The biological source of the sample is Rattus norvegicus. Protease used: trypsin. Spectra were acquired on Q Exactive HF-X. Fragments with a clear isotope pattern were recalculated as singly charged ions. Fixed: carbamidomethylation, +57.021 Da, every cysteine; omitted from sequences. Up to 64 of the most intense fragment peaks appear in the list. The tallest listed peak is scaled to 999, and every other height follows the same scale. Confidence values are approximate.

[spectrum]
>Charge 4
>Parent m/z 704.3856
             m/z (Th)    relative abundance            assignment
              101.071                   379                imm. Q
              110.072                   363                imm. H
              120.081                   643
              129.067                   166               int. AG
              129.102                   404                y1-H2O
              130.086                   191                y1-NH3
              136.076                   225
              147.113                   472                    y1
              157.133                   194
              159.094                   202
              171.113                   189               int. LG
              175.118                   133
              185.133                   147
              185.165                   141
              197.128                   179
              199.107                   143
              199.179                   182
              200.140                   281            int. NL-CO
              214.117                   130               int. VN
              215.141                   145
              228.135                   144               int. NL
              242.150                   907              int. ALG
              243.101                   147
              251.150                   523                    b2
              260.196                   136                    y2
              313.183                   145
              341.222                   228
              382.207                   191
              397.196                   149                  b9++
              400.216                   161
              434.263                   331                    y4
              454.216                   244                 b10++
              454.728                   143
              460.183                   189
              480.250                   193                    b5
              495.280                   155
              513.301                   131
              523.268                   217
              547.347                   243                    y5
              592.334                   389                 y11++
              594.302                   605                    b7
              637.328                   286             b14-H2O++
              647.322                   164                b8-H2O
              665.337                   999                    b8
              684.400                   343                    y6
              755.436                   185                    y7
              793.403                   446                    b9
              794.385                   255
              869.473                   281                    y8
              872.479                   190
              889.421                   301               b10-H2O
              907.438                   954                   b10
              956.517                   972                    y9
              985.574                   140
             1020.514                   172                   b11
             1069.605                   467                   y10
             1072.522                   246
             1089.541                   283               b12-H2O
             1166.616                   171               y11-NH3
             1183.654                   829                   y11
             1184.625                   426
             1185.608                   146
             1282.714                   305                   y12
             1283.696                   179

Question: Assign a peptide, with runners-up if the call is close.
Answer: LHGTAGGAQNLSALGALVNLSNAHLSSIK (prob. 99%)

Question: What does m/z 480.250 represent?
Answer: Assignment for m/z 480.250: b5, i.e. the first 5 residues (LHGTA), charge 1+.

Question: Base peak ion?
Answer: For m/z 665.337, the assignment is b8: the first 8 residues (LHGTAGGA), charge 1+.